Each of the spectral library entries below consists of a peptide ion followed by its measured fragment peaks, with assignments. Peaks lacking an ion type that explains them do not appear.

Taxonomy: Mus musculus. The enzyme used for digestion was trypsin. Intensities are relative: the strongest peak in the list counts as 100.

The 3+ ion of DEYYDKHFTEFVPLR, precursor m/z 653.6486
<102.055, 7> <imm. E>
<110.072, 12> <imm. H>
<120.081, 39> <imm. F>
<136.076, 72> <imm. Y>
<175.119, 31> <y1>
<217.082, 100> <a2>
<244.129, 8> <internal DK>
<245.077, 47> <b2>
<285.134, 6> <internal HF>
<368.229, 10> <y3-NH3>
<385.255, 41> <y3>
<408.140, 7> <b3>
<442.162, 4> <internal YYD>
<484.325, 15> <y4>
<564.304, 4> <y9-H2O 2+>
<573.308, 12> <y9 2+>
<631.393, 26> <y5>
<637.358, 9> <y10 2+>
<694.867, 8> <y11 2+>
<760.434, 22> <y6>
<767.398, 4> <y12-H2O 2+>
<767.891, 5> <y12-NH3 2+>
<776.401, 10> <y12 2+>
<776.902, 13> <y12 2+ isotope>
<857.930, 11> <y13 2+>
<858.432, 15> <y13 2+ isotope>
<861.482, 37> <y7>
<933.372, 13> <b7-H2O>
<1008.551, 33> <y8>
<1145.610, 19> <y9>
Estimated probability: 0.99

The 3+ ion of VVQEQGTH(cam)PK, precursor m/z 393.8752
<101.071, 15> <imm. Q>
<102.055, 14> <imm. E>
<110.072, 100> <imm. H>
<129.102, 72> <y1-H2O>
<130.087, 15> <y1-NH3>
<147.113, 18> <y1>
<171.149, 56> <a2>
<199.144, 14> <b2>
<226.154, 5> <y2-H2O>
<228.135, 8> <internal VQ>
<230.113, 6> <internal QE-CO>
<240.097, 9> <internal QE-H2O>
<244.165, 33> <y2>
<258.108, 8> <internal QE>
<353.156, 6> <internal GTH(cam)>
<354.177, 7> <y6-NH3 2+>
<438.244, 6> <y3>
<482.237, 25> <y8-H2O 2+>
<482.731, 30> <y8-NH3 2+>
<540.777, 5> <y9 2+>
<596.316, 26> <y5>
<707.347, 10> <y6-NH3>
<724.375, 11> <y6>
<853.417, 15> <y7>
Estimated probability: 0.90